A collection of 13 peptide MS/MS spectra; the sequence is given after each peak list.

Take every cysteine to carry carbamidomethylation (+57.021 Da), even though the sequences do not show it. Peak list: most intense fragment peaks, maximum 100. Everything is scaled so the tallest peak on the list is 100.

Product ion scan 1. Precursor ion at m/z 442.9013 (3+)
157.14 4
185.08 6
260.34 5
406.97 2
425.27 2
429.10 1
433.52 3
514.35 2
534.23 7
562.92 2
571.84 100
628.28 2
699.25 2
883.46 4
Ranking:
1. AIDEIHATTDIK | 0.90
Chemical formula: C57H95N15O21; Matched intensity: 90%; Stretches of unproven order: D3-E4, I5-D10, I11-K12
Annotation: y10²⁺ (571.84) | b10²⁺ (534.23) | b2 (185.08) | y2 (260.34) | a2 (157.14) | y10-H2O²⁺ (562.92) | y11²⁺ (628.28) | b4 (429.10)

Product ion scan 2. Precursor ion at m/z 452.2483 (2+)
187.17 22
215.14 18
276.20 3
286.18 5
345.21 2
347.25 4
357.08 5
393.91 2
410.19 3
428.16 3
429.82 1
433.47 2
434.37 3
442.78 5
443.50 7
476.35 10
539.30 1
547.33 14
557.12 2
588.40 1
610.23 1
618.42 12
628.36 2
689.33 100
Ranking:
1. TIAAAEATR | 0.99
Chemical formula: C37H66N12O14; Matched intensity: 92%; Stretches of unproven order: T1-I2, T8-R9
Annotation: y7 (689.33) | a2 (187.17) | b2 (215.14) | y5 (547.33) | y6 (618.42) | y4 (476.35) | prec-H2O²⁺ (443.50) | b3 (286.18) | b4 (357.08) | y3 (347.25) | b5 (428.16) | y2 (276.20) | b5-H2O (410.19) | b7 (628.36) | b6-H2O (539.30)

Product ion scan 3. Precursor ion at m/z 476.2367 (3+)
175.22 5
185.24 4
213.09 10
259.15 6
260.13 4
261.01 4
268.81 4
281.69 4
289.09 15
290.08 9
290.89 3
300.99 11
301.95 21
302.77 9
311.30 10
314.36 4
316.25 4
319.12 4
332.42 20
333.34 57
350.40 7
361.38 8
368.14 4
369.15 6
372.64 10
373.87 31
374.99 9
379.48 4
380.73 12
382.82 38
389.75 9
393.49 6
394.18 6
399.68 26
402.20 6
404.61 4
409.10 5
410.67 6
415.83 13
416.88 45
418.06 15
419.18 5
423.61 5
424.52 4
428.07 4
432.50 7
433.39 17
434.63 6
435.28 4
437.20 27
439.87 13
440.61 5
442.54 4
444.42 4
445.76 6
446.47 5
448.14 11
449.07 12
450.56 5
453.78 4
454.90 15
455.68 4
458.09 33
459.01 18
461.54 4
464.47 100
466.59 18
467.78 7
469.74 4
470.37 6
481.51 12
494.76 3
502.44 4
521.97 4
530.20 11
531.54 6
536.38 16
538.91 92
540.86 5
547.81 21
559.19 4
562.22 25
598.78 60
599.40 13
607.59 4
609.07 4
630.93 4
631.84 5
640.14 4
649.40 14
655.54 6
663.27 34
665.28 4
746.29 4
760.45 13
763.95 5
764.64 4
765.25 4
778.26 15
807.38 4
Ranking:
1. VIHADLDTNDWK | 0.99
Chemical formula: C63H95N17O21; Matched intensity: 32%; Stretches of unproven order: V1-I2, H3-D5, W11-K12
Annotation: b10-H2O²⁺ or y9²⁺ (538.91) | y2 (333.34) | b7²⁺ (382.82) | y5 (663.27) | b7-H2O²⁺ (373.87) | y4 (562.22) | b10²⁺ (547.81) | b8²⁺ (433.39) | b5 (536.38) | y6 (778.26) | b6 (649.40) | y3 (448.14) | b2 (213.09) | y6²⁺ (389.75)

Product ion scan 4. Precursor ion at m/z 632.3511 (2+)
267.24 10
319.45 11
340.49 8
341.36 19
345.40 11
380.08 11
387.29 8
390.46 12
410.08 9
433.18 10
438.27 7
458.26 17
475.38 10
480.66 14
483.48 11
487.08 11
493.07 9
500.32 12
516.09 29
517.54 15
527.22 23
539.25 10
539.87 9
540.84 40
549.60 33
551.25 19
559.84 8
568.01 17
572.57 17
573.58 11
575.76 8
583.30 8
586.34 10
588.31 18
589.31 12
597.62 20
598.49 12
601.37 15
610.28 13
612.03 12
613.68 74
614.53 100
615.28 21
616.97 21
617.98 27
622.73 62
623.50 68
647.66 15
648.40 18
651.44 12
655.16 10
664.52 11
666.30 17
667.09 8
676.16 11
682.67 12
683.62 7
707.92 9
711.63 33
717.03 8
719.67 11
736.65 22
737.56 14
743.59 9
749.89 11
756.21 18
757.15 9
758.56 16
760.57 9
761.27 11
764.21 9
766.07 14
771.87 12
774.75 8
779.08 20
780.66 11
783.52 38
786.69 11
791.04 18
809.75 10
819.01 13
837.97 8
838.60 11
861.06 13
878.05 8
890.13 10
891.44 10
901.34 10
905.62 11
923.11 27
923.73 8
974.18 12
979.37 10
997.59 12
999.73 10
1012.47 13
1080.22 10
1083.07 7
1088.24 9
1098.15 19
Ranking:
1. AAVVSVAGQTLTF | 0.99
Chemical formula: C57H94N14O18; Matched intensity: 12%; Stretches of unproven order: A1-V6, T12-F13
Annotation: prec-H2O²⁺ (623.50) | b9 (783.52) | b6 (527.22) | y6 (666.30) | b11 (997.59) | y3 (380.08) | b8 (655.16) | y2 (267.24) | b5-H2O (410.08)

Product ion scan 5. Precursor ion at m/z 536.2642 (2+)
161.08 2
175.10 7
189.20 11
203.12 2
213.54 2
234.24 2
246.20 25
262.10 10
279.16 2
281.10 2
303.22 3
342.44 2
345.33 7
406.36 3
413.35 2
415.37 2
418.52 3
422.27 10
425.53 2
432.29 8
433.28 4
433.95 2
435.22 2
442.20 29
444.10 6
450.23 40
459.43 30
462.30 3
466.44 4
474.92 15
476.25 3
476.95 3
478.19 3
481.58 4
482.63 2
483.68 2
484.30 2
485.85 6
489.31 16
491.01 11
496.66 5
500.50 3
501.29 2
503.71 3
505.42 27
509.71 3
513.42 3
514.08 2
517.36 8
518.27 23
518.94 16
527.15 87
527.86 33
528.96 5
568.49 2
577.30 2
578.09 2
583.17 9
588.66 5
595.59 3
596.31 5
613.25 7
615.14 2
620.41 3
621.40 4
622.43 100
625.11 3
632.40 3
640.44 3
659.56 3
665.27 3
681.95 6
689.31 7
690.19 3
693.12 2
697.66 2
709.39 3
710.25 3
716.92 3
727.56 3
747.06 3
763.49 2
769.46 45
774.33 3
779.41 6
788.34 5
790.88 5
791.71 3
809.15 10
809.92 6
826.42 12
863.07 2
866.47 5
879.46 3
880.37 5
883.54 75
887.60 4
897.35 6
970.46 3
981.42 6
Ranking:
1. TSNFYNVAR | 0.99
Chemical formula: C47H70N14O15; Matched intensity: 53%; Stretches of unproven order: none
Annotation: y5 (622.43) | prec-H2O²⁺ (527.15) | y7 (883.54) | y6 (769.46) | b4 (450.23) | y4 (459.43) | y2 (246.20) | b7 (826.42) | b2 (189.20) | a4 (422.27) | b4-H2O (432.29) | b5 (613.25) | y3 (345.33) | y1 (175.10) | b5-NH3 (596.31) | y7-NH3 (866.47) | b6-H2O (709.39) | b8-H2O (879.46) | b3 (303.22) | y8 (970.46) | a2 (161.08)

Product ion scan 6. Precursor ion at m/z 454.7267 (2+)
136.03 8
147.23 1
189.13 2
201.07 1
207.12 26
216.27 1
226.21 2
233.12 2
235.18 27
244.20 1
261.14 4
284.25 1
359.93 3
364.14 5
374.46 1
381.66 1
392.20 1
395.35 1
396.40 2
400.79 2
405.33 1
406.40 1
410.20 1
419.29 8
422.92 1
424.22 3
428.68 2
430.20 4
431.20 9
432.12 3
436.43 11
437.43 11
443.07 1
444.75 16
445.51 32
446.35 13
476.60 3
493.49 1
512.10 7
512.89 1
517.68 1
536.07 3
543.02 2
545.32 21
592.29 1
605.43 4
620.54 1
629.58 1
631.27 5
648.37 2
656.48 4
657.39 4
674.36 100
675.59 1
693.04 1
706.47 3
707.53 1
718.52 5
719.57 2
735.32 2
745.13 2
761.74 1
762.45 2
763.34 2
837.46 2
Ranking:
1. AYENGLNK | 0.99
Chemical formula: C39H61N11O14; Matched intensity: 66%; Stretches of unproven order: G5-L6
Annotation: y6 (674.36) | prec-H2O²⁺ (445.51) | b2 (235.18) | a2 (207.12) | y5 (545.32) | y4 (431.20) | y7²⁺ (419.29) | Imm-Y (136.03) | b3 (364.14) | b6-NH3 (631.27) | y6-NH3 (657.39) | y6-H2O (656.48) | y2 (261.14) | y4 iso1 (432.12) | b6 (648.37) | y7 (837.46) | b7 (762.45)

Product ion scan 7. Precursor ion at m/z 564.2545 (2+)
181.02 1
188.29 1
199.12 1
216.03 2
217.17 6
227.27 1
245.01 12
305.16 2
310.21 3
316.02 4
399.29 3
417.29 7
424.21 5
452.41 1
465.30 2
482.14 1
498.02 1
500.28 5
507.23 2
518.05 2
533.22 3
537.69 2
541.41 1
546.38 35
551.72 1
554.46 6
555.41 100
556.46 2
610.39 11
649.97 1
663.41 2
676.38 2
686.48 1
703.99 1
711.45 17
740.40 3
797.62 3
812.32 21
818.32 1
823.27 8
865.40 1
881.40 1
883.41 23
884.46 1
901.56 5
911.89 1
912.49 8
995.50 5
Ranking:
1. DEATTWNYK | 0.99
Chemical formula: C50H70N12O18; Matched intensity: 68%; Stretches of unproven order: D1-E2, Y8-K9
Annotation: prec-H2O²⁺ (555.41) | y7 (883.41) | y6 (812.32) | y5 (711.45) | b2 (245.01) | y4 (610.39) | b4 (417.29) | a2 (217.17) | y3 (424.21) | b5-H2O (500.28) | y8-NH3 (995.50) | b3 (316.02) | y2 (310.21) | b4-H2O (399.29) | a6 (676.38) | b5 (518.05) | y7 iso1 (884.46)

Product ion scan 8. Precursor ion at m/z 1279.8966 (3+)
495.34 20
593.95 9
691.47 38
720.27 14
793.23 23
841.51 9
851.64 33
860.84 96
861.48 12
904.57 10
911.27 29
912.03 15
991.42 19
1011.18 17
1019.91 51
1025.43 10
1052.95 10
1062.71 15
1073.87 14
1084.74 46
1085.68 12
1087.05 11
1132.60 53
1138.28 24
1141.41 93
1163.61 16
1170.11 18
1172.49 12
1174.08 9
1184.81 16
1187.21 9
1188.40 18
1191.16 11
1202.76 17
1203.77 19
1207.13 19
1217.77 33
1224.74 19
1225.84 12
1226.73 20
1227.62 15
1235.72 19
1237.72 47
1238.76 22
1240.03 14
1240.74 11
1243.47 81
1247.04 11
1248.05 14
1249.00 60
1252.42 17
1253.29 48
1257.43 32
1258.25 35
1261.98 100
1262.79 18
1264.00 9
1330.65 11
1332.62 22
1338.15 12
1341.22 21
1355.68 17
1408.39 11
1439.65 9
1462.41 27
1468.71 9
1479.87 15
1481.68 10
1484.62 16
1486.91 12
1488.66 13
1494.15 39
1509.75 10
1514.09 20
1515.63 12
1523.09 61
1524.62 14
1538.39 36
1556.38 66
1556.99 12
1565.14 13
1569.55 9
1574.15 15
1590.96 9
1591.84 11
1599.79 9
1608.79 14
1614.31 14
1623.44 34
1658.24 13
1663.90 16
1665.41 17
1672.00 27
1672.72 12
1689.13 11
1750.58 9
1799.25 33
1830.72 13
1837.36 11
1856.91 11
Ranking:
1. YSVGDASISYIETAVNEGCTPGSFCSYACPVGYQK | 0.99
Chemical formula: C166H245N41O58S3; Matched intensity: 31%; Stretches of unproven order: Y1-I8, Y10-T13, C19-T20, P21-F24, S26-A28, P30-V31, G32-K35
Annotation: y15²⁺ (860.84) | y20²⁺ (1141.41) | y27²⁺ (1523.09) | y18²⁺ (1019.91) | b24²⁺ (1253.29) | y19²⁺ (1084.74) | b28²⁺ (1494.15) | y6 (691.47) | y29²⁺ or y14 (1623.44) | b8 (793.23) | y11 or y24-H2O²⁺ (1332.62) | y4 (495.34) | y22²⁺ (1226.73) | y17²⁺ (991.42) | y26²⁺ (1479.87) | b29²⁺ (1574.15) | y10 (1172.49) | b18 (1856.91) | y21²⁺ (1191.16) | b10-H2O (1025.43) | b14-H2O (1439.65)

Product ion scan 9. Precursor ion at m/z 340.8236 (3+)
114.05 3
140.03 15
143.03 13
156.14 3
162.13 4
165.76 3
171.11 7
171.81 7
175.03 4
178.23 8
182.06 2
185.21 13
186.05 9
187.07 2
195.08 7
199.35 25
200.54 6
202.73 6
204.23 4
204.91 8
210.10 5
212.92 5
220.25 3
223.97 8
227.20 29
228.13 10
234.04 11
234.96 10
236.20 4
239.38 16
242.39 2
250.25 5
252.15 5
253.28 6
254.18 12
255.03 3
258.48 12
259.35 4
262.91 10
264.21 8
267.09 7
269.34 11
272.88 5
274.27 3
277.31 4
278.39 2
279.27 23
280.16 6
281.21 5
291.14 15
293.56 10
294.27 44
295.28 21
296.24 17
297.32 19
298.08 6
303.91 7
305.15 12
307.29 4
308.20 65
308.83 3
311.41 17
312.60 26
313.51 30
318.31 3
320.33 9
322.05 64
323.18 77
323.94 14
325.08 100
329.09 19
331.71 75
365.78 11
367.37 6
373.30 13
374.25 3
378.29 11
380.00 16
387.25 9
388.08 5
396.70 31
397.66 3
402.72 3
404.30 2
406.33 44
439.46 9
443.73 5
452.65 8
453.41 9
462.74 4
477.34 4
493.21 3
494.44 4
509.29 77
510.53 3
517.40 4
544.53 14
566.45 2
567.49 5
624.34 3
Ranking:
1. AHGMFADGSK | 0.98
Chemical formula: C43H65N13O14S; Matched intensity: 17%; Stretches of unproven order: A1-G3, S9-K10
Annotation: b6²⁺ (308.20) | y4 (406.33) | y6²⁺ (312.60) | b4²⁺ (199.35) | y5²⁺ (239.38) | y3 (291.14) | y7²⁺ (378.29) | b7²⁺ (365.78) | y2 (234.04) | y5 (477.34) | y6 (624.34)

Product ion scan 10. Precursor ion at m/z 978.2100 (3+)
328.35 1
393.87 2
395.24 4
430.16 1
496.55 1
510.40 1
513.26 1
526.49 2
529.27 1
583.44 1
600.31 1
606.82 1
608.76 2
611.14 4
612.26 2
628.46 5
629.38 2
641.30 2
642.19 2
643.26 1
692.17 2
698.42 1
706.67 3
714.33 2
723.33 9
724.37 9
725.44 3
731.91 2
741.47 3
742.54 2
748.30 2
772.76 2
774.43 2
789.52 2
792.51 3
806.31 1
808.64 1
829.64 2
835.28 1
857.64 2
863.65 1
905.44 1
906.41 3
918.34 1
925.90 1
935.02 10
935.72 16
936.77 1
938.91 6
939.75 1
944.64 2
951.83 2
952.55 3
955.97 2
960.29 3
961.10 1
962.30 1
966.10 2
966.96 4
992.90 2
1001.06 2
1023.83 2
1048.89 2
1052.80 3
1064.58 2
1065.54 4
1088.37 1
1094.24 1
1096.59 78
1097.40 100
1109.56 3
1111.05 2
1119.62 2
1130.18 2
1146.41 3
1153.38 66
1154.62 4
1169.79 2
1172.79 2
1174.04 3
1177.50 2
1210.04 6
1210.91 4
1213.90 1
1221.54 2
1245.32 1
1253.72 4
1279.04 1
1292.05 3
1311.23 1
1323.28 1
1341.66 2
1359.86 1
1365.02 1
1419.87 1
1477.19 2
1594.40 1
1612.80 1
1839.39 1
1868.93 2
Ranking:
1. VVDNSIIPIIPSAHIQTAAYGIAEVAAAK | 0.90
Chemical formula: C133H218N34O40; Matched intensity: 44%; Stretches of unproven order: V1-S5, P8-I10, P11-A18, A19-Y20, G21-K29
Annotation: y22²⁺ (1096.59) | y23²⁺ (1153.38) | b18²⁺ (935.72) | y19²⁺ (935.02) | b7-NH3 (724.37) | b7-H2O (723.33) | y24²⁺ (1210.04) | b6 (628.46) | b20²⁺ (1052.80) | b7-NH3 iso1 (725.44) | b7 (741.47) | b10 (1064.58) | y9 (829.64) | b6 iso1 (629.38)

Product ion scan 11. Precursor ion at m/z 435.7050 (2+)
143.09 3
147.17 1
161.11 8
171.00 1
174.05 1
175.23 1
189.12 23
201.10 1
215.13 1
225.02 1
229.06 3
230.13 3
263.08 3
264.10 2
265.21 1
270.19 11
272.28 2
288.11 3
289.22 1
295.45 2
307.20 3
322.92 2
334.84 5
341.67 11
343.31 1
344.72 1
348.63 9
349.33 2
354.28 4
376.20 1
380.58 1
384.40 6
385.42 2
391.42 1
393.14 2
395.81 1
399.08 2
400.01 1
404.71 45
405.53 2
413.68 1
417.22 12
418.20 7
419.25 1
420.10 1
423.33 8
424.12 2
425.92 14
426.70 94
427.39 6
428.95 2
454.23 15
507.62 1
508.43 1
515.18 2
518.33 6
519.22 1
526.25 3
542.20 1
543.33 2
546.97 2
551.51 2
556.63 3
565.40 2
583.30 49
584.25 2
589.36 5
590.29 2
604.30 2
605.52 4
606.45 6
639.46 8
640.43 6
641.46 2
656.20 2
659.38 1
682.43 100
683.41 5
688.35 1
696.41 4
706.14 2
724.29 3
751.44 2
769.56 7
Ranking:
1. TSVEFCK | 0.99
Chemical formula: C37H59N9O13S; Matched intensity: 58%; Stretches of unproven order: T1-S2
Annotation: y5 (682.43) | prec-H2O²⁺ (426.70) | y4 (583.30) | b2 (189.12) | y3 (454.23) | b4 (417.22) | y5²⁺ (341.67) | b3-H2O (270.19) | a2 (161.11) | y5 iso1 (683.41) | b6 (724.29) | b3 (288.11) | y2 (307.20) | y4 iso1 (584.25) | y6-H2O (751.44)

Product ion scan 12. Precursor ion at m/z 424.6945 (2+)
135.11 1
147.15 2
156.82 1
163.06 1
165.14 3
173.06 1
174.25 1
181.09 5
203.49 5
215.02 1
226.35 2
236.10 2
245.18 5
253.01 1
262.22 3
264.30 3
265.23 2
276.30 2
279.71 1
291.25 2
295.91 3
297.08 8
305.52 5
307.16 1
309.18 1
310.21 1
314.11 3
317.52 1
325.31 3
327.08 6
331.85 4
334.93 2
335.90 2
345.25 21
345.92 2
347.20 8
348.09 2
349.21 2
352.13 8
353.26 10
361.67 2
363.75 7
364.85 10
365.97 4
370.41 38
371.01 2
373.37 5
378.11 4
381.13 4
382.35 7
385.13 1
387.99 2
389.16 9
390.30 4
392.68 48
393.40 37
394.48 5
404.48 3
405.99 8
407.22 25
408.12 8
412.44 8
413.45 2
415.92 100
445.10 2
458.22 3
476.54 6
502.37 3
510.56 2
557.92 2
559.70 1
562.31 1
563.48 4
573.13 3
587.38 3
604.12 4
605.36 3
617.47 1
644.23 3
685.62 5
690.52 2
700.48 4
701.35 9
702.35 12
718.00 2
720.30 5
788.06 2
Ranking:
1. M[Oxidation]PQEAEK | 0.99
Chemical formula: C34H57N9O14S; Matched intensity: 30%; Stretches of unproven order: Q3-E4
Annotation: prec-H2O²⁺ (415.92) | a3 (345.25) | b6 (702.35) | y6 (701.35) | y3 (347.20) | b2 (245.18) | y5-NH3 (587.38) | b4 (502.37) | y4-H2O (458.22) | b5 (573.13)

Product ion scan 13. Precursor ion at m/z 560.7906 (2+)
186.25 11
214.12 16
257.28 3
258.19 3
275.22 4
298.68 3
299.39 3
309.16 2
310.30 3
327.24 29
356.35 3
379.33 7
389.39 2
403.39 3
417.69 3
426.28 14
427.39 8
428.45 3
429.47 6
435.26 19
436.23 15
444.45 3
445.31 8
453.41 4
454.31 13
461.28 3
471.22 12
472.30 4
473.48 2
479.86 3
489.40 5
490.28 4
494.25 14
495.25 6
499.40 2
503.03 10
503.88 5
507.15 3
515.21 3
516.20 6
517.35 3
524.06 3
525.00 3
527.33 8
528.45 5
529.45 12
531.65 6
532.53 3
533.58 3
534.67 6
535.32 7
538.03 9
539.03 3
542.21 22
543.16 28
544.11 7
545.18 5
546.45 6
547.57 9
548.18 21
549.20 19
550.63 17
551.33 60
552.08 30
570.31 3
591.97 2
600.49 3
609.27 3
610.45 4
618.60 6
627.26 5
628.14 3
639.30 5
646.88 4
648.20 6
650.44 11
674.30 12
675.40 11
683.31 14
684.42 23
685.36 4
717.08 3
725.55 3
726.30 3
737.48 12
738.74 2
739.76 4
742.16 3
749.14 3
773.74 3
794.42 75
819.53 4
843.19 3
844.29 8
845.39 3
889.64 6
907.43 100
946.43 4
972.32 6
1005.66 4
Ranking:
1. NVLGSVGDGFR | 0.99
Chemical formula: C48H77N15O16; Matched intensity: 46%; Stretches of unproven order: N1-V2, G9-F10
Annotation: y9 (907.43) | y8 (794.42) | y5 (551.33) | prec-H2O²⁺ (552.08) | b3 (327.24) | b2 (214.12) | y4 (494.25) | b5-NH3 or y9²⁺ (454.31) | b5 (471.22) | y7 (737.48) | y6 (650.44) | a2 (186.25) | y9-H2O²⁺ (445.31) | y3 (379.33) | y4 iso1 (495.25) | b7-NH3 (610.45) | b10 (946.43) | b5 iso1 (472.30) | b6 (570.31) | b3-NH3 (310.30) | a4 (356.35) | b3-H2O (309.16)

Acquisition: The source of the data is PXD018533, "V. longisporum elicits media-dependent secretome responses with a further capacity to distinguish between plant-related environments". The sample was sourced from Verticillium longisporum. Sample details: strain: Vl43; material: culture supernatant (exoproteome); medium: simulated xylem medium; time: 4 days in test medium after 4 days pre-culture. enzyme=trypsin. Fragmentation by CID; spectra measured on LTQ Orbitrap Velos. Fragment tolerance: 0.5 m/z.